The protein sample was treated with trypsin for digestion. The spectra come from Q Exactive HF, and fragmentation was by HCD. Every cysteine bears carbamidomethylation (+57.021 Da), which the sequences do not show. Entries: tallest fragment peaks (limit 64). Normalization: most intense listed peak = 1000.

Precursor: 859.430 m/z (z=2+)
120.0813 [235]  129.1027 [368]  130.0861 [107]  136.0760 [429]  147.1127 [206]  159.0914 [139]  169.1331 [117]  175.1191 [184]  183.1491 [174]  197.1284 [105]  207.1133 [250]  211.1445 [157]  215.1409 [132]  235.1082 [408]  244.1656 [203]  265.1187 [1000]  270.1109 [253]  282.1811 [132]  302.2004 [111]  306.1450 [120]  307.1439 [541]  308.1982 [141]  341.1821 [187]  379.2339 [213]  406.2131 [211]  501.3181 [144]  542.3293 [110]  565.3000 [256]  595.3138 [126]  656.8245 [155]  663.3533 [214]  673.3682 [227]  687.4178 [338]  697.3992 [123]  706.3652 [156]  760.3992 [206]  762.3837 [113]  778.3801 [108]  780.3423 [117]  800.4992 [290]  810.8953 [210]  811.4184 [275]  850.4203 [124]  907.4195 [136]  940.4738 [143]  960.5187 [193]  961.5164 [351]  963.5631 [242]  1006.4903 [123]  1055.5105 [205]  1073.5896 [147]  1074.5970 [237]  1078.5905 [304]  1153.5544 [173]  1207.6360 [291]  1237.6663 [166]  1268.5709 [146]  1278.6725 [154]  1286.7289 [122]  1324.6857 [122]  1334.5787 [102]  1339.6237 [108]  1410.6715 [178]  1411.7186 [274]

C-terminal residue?
K = lysine.

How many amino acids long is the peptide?
15 residues in total.

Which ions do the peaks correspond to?
120.08 imm F | 129.10 y(1)-H2O+ | 130.09 y(1)-NH3+ | 147.11 y(1)+ | 282.18 internal PLA | 307.14 y(2)+ | 308.20 b(3)+ | 379.23 b(4)+ | 406.21 y(3)+ | 565.30 b(6)+ | 656.82 b(12)++ | 663.35 y(5)+ | 706.37 b(13)++ | 762.38 y(13)++ | 778.38 y(6)+ | 810.90 y(14)++ | 850.42 prec-H2O++ | 907.42 y(7)+ | 940.47 b(9)+ | 1006.49 y(8)+ | 1055.51 b(10)+ | 1153.55 y(9)+ | 1268.57 y(10)+ | 1339.62 y(11)+ | 1410.67 y(12)+ | 1411.72 b(13)+

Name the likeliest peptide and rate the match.
PPLAADFVEDKEVCK
Chance of being right: 0.99

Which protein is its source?
Albumin (ALB, A0A452QRW5, Ursus americanus), residues 324 to 338 (not unique: other genes encoding it, 1).

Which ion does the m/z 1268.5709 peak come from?
mz=1268.5709; ion=y(10)+; description=the last 10 residues (DFVEDKEVCK), charge 1+

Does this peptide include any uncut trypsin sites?
1, on the C-terminal side of K11.

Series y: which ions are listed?
y1, y2, y3, y5, y6, y7, y8, y9, y10, y11, y12, y13 and y14.